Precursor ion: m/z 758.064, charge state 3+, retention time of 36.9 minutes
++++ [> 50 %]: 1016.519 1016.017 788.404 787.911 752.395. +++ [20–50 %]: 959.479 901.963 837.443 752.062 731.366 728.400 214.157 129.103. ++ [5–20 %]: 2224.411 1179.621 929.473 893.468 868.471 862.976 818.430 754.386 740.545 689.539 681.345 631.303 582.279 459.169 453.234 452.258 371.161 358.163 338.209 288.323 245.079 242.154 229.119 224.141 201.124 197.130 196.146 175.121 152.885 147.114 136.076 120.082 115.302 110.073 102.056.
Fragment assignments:
175.121: y1
631.303: y11²⁺
731.366: y13²⁺
787.911: y14²⁺
837.443: y15²⁺
901.963: y16²⁺
959.479: y17²⁺
1016.017: y18²⁺
242.154: b2
893.468: y16-NH3²⁺
224.141: b2-H2O
338.209: b3-NH3
452.258: b4-H2O
453.234: b4-NH3
582.279: b5-NH3
681.345: b6-NH3
214.157: a2
752.062: precursor-H2O³⁺
752.395: precursor-NH3³⁺
201.124: internal TV
229.119: internal LD
245.079: internal DE
358.163: internal LDE
102.056: immonium E
1016.519: y18²⁺ isotope
Potential peptides: {"QILDEVITVGNEEALEMGRR": 0.90}
Modifications: none
Chemical formula: C95H162N28O34S
Calculated mass: 2271.1529 Da
Bond coverage: 8 of 19
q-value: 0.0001
Order not fixed by the main ion series: Q1-I2, T8-V9, G10-R19

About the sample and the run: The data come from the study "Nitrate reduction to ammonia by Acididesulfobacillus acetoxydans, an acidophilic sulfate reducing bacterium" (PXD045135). In terms of species, the sample is from Acididesulfobacillus acetoxydans. Sample conditions: strain: DSM 29876; material: cells; medium: anoxic basal medium with glycerol and yeast extract; time: mid-exponential phase; treatment: sulfate as electron acceptor (20 mM sulfate). Peptides were produced with trypsin as the protease. Mass spectrometer Orbitrap Exploris 480, fragmentation HCD.